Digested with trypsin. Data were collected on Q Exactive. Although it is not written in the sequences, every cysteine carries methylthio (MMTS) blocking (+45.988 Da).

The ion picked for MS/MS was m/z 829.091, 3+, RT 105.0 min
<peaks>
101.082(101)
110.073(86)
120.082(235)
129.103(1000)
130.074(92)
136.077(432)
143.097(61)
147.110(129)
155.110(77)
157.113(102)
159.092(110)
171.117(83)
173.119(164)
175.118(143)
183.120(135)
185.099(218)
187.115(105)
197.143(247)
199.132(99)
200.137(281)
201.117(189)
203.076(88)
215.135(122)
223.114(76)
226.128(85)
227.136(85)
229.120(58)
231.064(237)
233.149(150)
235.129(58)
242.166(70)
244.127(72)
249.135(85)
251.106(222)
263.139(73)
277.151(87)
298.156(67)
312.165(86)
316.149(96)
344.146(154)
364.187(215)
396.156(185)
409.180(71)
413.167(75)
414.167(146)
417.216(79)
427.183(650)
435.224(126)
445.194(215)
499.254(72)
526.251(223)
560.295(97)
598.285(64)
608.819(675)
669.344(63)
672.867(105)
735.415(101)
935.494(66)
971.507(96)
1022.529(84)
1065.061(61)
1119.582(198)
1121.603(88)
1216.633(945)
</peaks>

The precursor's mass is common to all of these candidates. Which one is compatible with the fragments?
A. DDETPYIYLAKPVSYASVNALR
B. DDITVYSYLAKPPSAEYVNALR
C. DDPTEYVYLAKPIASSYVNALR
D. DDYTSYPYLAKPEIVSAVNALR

B - DDITVYSYLAKPPSAEYVNALR.

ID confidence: 99%
Explained peaks:
136.077 → immonium Y
175.118 → y1
229.120 → internal DI
231.064 → b2
263.139 → internal VY
316.149 → a3
344.146 → b3
364.187 → internal TVY
396.156 → internal YSY-H2O
414.167 → internal YSY
427.183 → b4-H2O
435.224 → internal SYLA
445.194 → b4
526.251 → b5-H2O
560.295 → y10(2+)
608.819 → y11(2+)
672.867 → y12(2+)
735.415 → y6
935.494 → y8
971.507 → y17(2+)
1022.529 → y9
1119.582 → y10
1216.633 → y11